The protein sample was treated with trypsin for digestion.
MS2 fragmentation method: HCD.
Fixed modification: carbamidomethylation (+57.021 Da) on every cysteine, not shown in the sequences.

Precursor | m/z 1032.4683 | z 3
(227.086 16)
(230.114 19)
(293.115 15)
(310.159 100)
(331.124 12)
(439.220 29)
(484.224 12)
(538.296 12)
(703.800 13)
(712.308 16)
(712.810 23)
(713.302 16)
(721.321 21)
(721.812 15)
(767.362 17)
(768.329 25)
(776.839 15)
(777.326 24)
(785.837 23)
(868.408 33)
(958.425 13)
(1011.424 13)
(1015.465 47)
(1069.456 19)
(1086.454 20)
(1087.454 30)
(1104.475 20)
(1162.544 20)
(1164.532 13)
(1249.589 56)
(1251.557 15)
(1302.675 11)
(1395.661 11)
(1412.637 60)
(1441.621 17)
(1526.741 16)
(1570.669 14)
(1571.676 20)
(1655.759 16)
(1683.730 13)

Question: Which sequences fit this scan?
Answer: ESNTQFHNEK(+226.08)EIYSFFTNDVYEK
Estimated confidence: fairly high

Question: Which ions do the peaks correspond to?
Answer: y11 at 1412.64; y10 at 1249.59; y8 at 1015.47; y7 at 868.41; b9 at 1087.45; y3 at 439.22; b11-17(2+) at 777.33; b11(2+) at 785.84; b10-17(2+) at 712.81; b10(2+) at 721.32; b11 M+1 at 1571.68; y9 at 1162.54; internal TQ at 230.11; y6 at 767.36; b10 at 1441.62; b10-18(2+) at 712.31; a12 at 1655.76; b11-18(2+) at 776.84; internal YE at 293.12; b11 at 1570.67; b12 at 1683.73; b14-18(2+) at 958.43; internal EK(+226.08) at 484.22; b3 at 331.12; y4 at 538.30

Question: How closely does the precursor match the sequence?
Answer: Theoretical m/z = 1032.4624, thus error = +5.7 ppm.